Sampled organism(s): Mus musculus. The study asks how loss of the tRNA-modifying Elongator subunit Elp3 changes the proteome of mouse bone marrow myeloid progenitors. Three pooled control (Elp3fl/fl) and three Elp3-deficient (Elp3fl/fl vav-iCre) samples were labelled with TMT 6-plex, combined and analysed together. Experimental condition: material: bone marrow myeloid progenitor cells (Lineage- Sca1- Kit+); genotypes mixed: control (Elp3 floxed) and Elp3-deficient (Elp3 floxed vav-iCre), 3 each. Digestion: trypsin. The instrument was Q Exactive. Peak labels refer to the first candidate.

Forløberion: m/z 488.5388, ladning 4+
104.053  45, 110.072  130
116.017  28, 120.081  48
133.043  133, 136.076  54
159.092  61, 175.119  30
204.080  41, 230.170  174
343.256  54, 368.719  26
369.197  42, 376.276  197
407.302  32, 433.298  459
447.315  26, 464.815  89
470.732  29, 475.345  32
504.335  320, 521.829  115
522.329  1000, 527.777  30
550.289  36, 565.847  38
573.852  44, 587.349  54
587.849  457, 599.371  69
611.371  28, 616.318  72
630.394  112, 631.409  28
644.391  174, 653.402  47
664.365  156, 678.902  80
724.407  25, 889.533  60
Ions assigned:
376.276: y1 +K[+229.1629]
433.298: y2 +G
504.335: y3 +A
664.365: y4 +C[+57.0215]
343.256: b1 +[+229.1629]-I
407.302: b3(2+) +IK[+229.1629]
464.815: b4(2+) +D
522.329: b5(2+) +D
587.849: b6(2+) +M
644.391: b7(2+) +L
724.407: b8(2+) +C[+57.0215]
104.053: immonium M
133.043: immonium C(cam)
230.170: intact tag
Best candidate: [+229.1629]-IIK[+229.1629]DDMLC[+57.0215]AGK[+229.1629]
Confidence: secure
Precursor error: +0.5 ppm
Share of listed intensity explained: 71%
Backbone bonds with an ion: 9 of 10
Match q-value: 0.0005
Observed mass: 1950.126 Da